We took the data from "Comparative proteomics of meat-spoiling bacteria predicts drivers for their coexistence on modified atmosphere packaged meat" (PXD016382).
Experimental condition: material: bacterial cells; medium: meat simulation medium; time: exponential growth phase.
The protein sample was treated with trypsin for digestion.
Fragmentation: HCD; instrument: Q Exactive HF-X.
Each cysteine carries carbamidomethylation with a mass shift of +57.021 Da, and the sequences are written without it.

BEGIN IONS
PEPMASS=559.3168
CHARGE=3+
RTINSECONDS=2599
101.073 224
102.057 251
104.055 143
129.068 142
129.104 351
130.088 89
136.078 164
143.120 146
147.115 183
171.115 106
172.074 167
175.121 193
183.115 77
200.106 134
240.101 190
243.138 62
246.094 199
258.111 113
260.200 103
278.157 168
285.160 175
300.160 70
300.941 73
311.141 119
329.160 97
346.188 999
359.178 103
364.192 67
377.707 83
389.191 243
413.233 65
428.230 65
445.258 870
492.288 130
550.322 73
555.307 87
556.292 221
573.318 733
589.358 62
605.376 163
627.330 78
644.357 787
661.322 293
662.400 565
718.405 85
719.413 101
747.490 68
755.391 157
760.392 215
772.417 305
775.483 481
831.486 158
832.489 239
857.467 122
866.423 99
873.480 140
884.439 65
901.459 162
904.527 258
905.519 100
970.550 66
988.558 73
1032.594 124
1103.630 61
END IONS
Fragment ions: {"101.073": "Q immonium", "102.057": "E immonium", "136.078": "Y immonium", "143.120": "LG-CO internal", "171.115": "LG internal", "172.074": "GN internal", "175.121": "y1", "200.106": "QA internal", "240.101": "EQ-H2O internal", "243.138": "IE internal", "258.111": "EQ internal", "285.160": "QVG internal", "300.160": "GIE internal", "329.160": "y3-NH3", "346.188": "y3", "364.192": "SLY internal", "428.230": "y4-NH3", "445.258": "y4", "492.288": "b4", "556.292": "y5-NH3", "573.318": "y5", "605.376": "b5", "627.330": "y6-NH3", "644.357": "y6", "662.400": "b6", "747.490": "a7", "755.391": "y7-NH3", "772.417": "y7", "775.483": "b7", "884.439": "y8-NH3", "901.459": "y8", "904.527": "b8", "1032.594": "b9", "1103.630": "b10"}
Peptide: KSLYLGIEQAQVGNR
Probability correct: 0.99
Competing matches: nothing close
Modifications: none
Calculated mass: 1674.9053 Da
Precursor error: +13.9 ppm
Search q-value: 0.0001
Protein's organism: Carnobacterium maltaromaticum
Probably co-isolated: MNLVEVEER, 2+, precursor 559.79. Ions: b2 246.094, b3 359.178, y5 661.322, y6 760.392, y7 873.480